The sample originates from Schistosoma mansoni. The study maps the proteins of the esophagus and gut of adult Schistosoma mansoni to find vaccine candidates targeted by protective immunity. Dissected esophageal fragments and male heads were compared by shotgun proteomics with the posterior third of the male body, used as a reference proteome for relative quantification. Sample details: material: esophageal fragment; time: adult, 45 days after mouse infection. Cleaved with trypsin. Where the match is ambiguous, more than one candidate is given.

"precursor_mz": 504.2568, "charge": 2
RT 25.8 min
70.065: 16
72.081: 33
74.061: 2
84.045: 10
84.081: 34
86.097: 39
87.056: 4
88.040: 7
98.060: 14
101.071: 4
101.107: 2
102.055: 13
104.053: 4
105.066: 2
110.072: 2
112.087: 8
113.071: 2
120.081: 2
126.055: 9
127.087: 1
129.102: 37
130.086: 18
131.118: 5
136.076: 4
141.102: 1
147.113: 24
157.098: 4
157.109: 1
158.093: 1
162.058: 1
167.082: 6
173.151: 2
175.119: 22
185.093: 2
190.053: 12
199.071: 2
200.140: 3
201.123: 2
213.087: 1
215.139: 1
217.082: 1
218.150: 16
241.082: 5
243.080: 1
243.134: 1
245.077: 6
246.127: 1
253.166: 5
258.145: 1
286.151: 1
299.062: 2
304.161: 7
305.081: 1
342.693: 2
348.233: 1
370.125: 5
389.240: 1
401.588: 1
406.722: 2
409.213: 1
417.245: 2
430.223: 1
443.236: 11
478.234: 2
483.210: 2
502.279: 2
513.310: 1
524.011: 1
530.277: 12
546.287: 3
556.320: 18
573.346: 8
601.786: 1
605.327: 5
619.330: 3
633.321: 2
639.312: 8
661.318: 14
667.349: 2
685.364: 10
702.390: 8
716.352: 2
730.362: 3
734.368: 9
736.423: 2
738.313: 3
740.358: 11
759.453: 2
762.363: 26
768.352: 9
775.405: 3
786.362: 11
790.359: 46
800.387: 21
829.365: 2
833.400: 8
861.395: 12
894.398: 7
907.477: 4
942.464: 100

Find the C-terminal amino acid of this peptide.
Lysine, symbol K.

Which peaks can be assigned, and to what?
147.113 = y1, 218.150 = y2, 478.234 = y4, 738.313 = y6, 530.277 = b4, 661.318 = b5, 790.359 = b6, 861.395 = b7, 129.102 = y1-H2O, 130.086 = y1-NH3, 200.140 = y2-H2O, 201.123 = y2-NH3, 253.166 = b2-NH3, 502.279 = a4, 633.321 = a5, 762.363 = a6, 833.400 = a7, 84.045 = imm(E-H2O), 84.081 = imm(K-NH3), 86.097 = imm(L/I), 101.107 = imm(K), 102.055 = imm(E), 104.053 = imm(M), 112.087 = imm(R-NH3)

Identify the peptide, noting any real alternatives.
IRMEMEAK (98%)

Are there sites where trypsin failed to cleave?
It contains 1, located after R2.

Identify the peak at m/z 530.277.
mz=530.277; ion=b4; description=the first 4 residues (IRME), charge 1+

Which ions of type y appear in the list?
y1, y2, y4 and y6.